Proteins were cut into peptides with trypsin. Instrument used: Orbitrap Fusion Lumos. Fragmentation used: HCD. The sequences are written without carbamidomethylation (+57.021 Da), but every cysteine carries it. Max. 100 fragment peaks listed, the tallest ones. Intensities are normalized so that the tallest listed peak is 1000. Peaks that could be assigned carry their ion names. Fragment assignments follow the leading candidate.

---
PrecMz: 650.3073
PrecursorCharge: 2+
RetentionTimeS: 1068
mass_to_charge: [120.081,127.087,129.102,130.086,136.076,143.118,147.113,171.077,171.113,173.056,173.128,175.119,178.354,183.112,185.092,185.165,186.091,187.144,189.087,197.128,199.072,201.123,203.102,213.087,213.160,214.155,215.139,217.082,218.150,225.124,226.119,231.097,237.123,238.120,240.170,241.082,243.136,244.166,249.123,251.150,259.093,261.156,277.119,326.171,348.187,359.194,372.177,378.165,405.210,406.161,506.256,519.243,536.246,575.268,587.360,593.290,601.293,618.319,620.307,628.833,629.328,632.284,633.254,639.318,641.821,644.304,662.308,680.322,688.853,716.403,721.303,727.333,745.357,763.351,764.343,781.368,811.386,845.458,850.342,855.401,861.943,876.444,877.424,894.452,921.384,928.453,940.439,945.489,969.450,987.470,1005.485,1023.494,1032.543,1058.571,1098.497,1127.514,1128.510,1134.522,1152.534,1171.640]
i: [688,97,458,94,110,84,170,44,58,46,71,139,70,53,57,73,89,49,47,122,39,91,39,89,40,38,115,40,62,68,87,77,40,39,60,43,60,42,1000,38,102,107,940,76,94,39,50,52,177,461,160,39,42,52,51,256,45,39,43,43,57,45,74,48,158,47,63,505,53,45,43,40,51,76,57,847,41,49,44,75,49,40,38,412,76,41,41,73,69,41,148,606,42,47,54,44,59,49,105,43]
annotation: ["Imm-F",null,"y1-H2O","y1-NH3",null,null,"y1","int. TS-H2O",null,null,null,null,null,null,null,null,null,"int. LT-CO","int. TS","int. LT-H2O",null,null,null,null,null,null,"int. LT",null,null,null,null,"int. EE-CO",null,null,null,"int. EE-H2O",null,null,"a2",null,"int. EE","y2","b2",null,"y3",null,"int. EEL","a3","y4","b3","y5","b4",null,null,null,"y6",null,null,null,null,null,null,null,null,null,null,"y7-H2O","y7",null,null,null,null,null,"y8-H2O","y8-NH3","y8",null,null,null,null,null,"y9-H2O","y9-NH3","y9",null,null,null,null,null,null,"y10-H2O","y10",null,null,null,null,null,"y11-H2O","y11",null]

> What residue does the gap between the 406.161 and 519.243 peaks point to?
The gap amounts to 113.082; the matching residue is leucine or isoleucine (L/I) at residue mass 113.084.

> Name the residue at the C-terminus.
It is lysine (K).

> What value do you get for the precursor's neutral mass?
In daltons, 1298.600, from (m/z − 1.00728) × 2.

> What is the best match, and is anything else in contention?
  FEELTSSTGSNK: 99%

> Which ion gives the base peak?
Ion: a2. m/z: 249.123. Corresponds to the first 2 residues (FE), charge 1+, minus CO.

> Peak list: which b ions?
b2, b3 and b4.

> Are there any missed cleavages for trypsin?
Count: 0.

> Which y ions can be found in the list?
y1, y2, y3, y4, y5, y6, y7, y8, y9, y10 and y11.